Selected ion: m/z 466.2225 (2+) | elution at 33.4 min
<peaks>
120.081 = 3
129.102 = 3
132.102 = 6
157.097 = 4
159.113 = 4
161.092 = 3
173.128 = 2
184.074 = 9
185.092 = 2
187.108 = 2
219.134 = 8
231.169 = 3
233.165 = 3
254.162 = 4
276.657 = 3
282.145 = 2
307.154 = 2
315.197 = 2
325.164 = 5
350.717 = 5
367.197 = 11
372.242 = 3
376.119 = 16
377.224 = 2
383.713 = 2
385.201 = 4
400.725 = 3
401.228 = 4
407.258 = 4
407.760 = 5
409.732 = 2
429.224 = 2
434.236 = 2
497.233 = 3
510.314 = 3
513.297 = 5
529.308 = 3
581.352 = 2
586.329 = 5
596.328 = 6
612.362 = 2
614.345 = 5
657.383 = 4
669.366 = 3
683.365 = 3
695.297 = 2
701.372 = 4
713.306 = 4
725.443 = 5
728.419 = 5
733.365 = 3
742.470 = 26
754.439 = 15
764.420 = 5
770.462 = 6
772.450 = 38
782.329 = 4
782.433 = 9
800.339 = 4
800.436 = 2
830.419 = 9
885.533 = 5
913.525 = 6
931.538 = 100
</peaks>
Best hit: SPPSQSESL
Certainty: fairly high
Modifications: none
Molecular formula: C38H62N10O17
Error: +1.1 ppm
Bond coverage: 5 of 8
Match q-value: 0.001
Observed mass: 930.430 Da
Residues whose order the peaks leave open: S1-P2, S4-Q5, S6-E7
Ion assignments: 132.102 (y1), 157.097 (a2), 185.092 (b2), 219.134 (y2), 282.145 (b3), 497.233 (b5), 695.297 (b7-18), 713.306 (b7), 782.329 (b8-18), 800.339 (b8)

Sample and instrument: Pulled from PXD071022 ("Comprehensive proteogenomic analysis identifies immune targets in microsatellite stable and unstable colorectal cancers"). In terms of species, the sample is from Homo sapiens. No digest: the peptides were measured without adding a protease. Instrument for these spectra: Orbitrap Ascend.